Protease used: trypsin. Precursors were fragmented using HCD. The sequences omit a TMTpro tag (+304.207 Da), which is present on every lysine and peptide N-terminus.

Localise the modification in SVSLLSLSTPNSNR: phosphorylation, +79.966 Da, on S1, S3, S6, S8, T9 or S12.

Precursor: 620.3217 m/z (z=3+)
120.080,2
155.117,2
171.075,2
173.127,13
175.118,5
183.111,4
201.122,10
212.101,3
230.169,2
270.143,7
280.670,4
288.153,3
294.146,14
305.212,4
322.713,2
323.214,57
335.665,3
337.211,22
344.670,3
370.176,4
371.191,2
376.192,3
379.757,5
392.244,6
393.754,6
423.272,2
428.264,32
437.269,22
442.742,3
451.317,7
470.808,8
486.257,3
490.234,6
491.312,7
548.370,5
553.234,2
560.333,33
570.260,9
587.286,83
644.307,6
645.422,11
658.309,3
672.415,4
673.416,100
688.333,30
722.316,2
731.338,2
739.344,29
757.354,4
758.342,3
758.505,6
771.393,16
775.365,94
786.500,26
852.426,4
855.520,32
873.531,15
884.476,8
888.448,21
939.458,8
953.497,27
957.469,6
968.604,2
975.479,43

The modification must be on S3, not on S1, to fit b1 at 392.244 and b2 at 491.312. A fit to b4 at 771.393, b5 at 884.476 and y9 at 975.479 is obtained with S3 and not with S6. The modification must be on S3, not on S8, to fit y7 at 775.365, y8 at 888.448 and y9 at 975.479. The modification is located at S3, i.e. SVS[Phospho]LLSLSTPNSNR.

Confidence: 99%
Labelled peaks: 173.13: internal LS-CO, 175.12: y1, 183.11: internal LS-H2O, 201.12: internal LS, 212.10: internal PN, 270.14: internal SLS-H2O, 288.15: internal SLS, 294.15: y5++, 305.21: tag ion, 335.67: y6-H2O++, 344.67: y6++, 376.19: y3, 392.24: b1, 490.23: y4, 491.31: b2, 560.33: b3-H3PO4, 570.26: y5-NH3, 587.29: y5, 658.31: b3, 673.42: b4-H3PO4, 688.33: y6, 757.35: y7-H2O, 758.34: y7-NH3, 771.39: b4, 775.37: y7, 786.50: b5-H3PO4, 873.53: b6-H3PO4, 884.48: b5, 888.45: y8, 953.50: b6-H2O, 957.47: y9-H2O, 975.48: y9